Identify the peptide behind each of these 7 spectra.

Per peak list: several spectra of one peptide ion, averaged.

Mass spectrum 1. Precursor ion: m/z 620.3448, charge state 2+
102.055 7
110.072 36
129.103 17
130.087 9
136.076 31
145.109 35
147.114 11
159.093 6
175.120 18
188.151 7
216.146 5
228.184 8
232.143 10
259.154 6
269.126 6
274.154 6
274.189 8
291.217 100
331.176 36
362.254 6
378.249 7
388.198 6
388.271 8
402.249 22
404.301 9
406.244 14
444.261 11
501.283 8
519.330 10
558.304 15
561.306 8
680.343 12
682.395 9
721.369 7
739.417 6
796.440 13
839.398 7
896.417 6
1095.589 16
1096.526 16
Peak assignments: 291.217 is y1; 406.244 is y2; 519.330 is y3; 682.395 is y4; 796.440 is y5; 216.146 is b1; 331.176 is b2; 444.261 is b3; 558.304 is b4; 721.369 is b5; 274.189 is y1-NH3; 188.151 is a1; 136.076 is immonium Y; 145.109 is intact tag
ID: [iTRAQ4plex]-ADINYLDK[iTRAQ4plex]
Confidence: firm, 99%
Other possibilities: none
Molecular formula: C50[13C]6H90N12[15N]2O17
Monoisotopic mass: 1238.6750 Da

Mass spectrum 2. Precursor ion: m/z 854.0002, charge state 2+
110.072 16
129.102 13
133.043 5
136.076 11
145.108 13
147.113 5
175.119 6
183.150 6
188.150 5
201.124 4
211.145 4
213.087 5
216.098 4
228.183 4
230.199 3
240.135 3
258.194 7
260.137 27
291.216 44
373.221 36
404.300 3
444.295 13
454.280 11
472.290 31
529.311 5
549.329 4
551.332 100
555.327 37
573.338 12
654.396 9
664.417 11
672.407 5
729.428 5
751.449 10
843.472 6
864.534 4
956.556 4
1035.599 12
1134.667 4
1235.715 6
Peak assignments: 291.216 is y1; 454.280 is y2; 551.332 is y3; 664.417 is y4; 751.449 is y5; 864.534 is y6; 1035.599 is y8; 1134.667 is y9; 1235.715 is y10; 260.137 is b1; 373.221 is b2; 472.290 is b3; 573.338 is b4; 672.407 is b5; 729.428 is b6; 843.472 is b7; 956.556 is b8; 555.327 is b4-H2O; 654.396 is b5-H2O; 444.295 is a3; 183.150 is int. LP-CO; 201.124 is int. VT; 211.145 is int. LP; 136.076 is immonium Y; 145.108 is intact tag
ID: [iTRAQ4plex]-DLVTVGNLSLPYK[iTRAQ4plex]
Confidence: firm, 99%
Other possibilities: none
Molecular formula: C73[13C]6H131N17[15N]2O22
Monoisotopic mass: 1705.9858 Da

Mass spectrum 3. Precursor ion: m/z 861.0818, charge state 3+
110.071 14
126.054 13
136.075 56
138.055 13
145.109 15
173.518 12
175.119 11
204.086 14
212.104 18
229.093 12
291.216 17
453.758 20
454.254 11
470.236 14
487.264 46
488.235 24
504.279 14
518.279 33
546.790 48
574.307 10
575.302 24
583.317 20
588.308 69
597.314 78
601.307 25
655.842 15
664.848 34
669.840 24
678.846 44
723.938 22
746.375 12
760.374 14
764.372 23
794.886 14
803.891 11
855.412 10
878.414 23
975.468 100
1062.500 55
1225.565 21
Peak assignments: 175.119 is y1; 487.264 is y4; 601.307 is y5; 764.372 is y6; 878.414 is y7; 975.468 is y8; 488.235 is y8(2+); 1062.500 is y9; 1225.565 is y10; 453.758 is b5(2+); 518.279 is b6(2+); 546.790 is b7(2+); 597.314 is b8(2+); 678.846 is b9(2+); 760.374 is b10(2+); 803.891 is b11(2+); 470.236 is y4-NH3; 588.308 is b8-H2O(2+); 669.840 is b9-H2O(2+); 794.886 is b11-H2O(2+); 855.412 is precursor-NH3(3+); 212.104 is int. PN; 229.093 is int. NN; 136.075 is immonium Y; 145.109 is intact tag; 454.254 is b5(2+) 13C
ID: [iTRAQ4plex]-FNK[iTRAQ4plex]NNEGTYYSPNYNPQSR
Confidence: firm, 99%
Other possibilities: none
Molecular formula: C108[13C]6H165N31[15N]2O36
Monoisotopic mass: 2580.2237 Da

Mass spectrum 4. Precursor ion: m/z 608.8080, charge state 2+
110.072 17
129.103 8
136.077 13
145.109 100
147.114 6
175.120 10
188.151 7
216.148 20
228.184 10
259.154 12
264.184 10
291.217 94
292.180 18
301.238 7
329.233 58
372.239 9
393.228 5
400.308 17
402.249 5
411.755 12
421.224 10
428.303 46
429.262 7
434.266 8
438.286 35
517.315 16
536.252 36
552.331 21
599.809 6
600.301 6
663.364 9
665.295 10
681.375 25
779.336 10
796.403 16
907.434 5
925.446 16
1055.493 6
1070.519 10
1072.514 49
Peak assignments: 291.217 is y1; 438.286 is y2; 552.331 is y3; 681.375 is y4; 796.403 is y5; 925.446 is y6; 292.180 is b1; 421.224 is b2; 536.252 is b3; 665.295 is b4; 779.336 is b5; 663.364 is y4-H2O; 907.434 is y6-H2O; 264.184 is a1; 393.228 is a2; 599.809 is precursor-H2O(2+); 600.301 is precursor-NH3(2+); 145.109 is intact tag
ID: [iTRAQ4plex]-FEDENFK[iTRAQ4plex]
Confidence: firm, 99%
Other possibilities: none
Molecular formula: C50[13C]6H81N11[15N]2O17
Monoisotopic mass: 1215.6015 Da

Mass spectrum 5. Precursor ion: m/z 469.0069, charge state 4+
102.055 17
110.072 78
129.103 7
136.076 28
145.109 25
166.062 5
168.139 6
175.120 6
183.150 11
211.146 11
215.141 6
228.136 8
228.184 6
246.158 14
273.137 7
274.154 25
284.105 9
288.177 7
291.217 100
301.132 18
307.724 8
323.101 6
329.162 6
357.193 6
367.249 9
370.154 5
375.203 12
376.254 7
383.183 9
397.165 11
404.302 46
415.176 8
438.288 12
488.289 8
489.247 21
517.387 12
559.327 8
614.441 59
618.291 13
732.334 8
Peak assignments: 291.217 is y1; 404.302 is y2; 517.387 is y3; 614.441 is y4; 307.724 is y4(2+); 376.254 is y5(2+); 274.154 is b1; 375.203 is b2; 489.247 is b3; 618.291 is b4; 732.334 is b5; 357.193 is b2-H2O; 246.158 is a1; 183.150 is int. PL-CO; 211.146 is int. PL; 228.136 is int. NI; 273.137 is int. YH-CO; 301.132 is int. YH; 415.176 is int. NYH; 102.055 is immonium E; 110.072 is immonium H; 136.076 is immonium Y; 145.109 is intact tag
ID: [iTRAQ4plex]-ETNENINYHPLIK[iTRAQ4plex]
Confidence: firm, 99%
Other possibilities: none
Molecular formula: C78[13C]6H133N21[15N]2O25
Monoisotopic mass: 1871.9985 Da

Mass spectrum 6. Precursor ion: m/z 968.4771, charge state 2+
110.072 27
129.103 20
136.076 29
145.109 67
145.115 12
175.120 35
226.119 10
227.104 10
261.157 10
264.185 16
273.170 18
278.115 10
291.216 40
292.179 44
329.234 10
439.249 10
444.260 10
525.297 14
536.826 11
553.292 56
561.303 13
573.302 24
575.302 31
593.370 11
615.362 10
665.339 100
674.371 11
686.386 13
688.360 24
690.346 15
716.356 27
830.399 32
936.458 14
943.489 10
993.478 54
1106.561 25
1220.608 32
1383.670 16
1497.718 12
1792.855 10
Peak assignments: 175.120 is y1; 665.339 is y5; 936.458 is y8; 993.478 is y9; 1106.561 is y10; 1220.608 is y11; 1383.670 is y12; 1497.718 is y13; 292.179 is b1; 439.249 is b2; 553.292 is b3; 716.356 is b4; 830.399 is b5; 943.489 is b6; 264.185 is a1; 525.297 is a3; 688.360 is a4; 278.115 is int. NY; 136.076 is immonium Y; 145.109 is intact tag
ID: [iTRAQ4plex]-FFNYNLGGVDAQYQR
Confidence: firm, 99%
Other possibilities: none
Molecular formula: C86[13C]3H126N23[15N]O25
Monoisotopic mass: 1934.9397 Da

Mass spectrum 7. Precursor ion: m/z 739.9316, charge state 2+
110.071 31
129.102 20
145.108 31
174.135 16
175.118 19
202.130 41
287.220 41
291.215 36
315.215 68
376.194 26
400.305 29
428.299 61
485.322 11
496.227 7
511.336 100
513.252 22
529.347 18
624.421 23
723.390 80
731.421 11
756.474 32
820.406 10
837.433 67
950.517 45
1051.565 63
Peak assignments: 175.118 is y1; 376.194 is y3; 513.252 is y4; 723.390 is y6; 837.433 is y7; 950.517 is y8; 1051.565 is y9; 202.130 is b1; 315.215 is b2; 428.299 is b3; 529.347 is b4; 756.474 is b6; 496.227 is y4-NH3; 820.406 is y7-NH3; 511.336 is b4-H2O; 624.421 is b5-H2O; 174.135 is a1; 287.220 is a2; 400.305 is a3; 731.421 is precursor-NH3(2+); 110.071 is immonium H; 145.108 is intact tag
ID: [iTRAQ4plex]-GLLTINPLHSNR
Confidence: firm, 99%
Other possibilities: none
Molecular formula: C62[13C]3H111N20[15N]O18
Monoisotopic mass: 1477.8487 Da

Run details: Taxon: Plasmodium falciparum. Fragmentation by HCD.